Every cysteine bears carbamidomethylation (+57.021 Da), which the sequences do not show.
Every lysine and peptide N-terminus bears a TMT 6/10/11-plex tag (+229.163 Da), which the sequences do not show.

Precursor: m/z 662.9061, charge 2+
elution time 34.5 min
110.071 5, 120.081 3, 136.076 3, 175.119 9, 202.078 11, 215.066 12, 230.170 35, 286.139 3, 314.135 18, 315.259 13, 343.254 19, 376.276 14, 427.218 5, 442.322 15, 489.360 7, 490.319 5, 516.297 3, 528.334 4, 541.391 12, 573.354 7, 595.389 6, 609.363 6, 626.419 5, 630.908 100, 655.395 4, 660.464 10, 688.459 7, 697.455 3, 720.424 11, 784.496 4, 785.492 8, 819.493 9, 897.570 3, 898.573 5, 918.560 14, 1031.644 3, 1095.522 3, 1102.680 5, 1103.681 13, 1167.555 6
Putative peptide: IVVFM[Oxidation]NK
Match confidence: 99%
Formula: C56[13C]8H107N11[15N]2O14S; Calculated monoisotopic mass: 1323.7990 Da; Cleavages seen: 6 of 6; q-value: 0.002; Order not fixed by the main ion series: none
Ions assigned: y1 376.276; y2 490.319; b1 343.254; b2 442.322; b3 541.391; b4 688.459; y3-CH4SO 573.354; y4-CH4SO 720.424; y5-CH4SO 819.493; y6-CH4SO 918.560; a1 315.259; a4 660.464; precursor-CH4SO^2+ 630.908; F immonium 120.081; cleaved tag 230.170

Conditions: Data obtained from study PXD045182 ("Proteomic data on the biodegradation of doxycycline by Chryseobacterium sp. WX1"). organism=Chryseobacterium sp. P567. Experimental condition: strain: WX1; material: cells; time: 24 h; medium: doxycycline degradation medium. The digest was prepared with trypsin. Peptides were fragmented with HCD and the spectra were recorded on Orbitrap Exploris 480.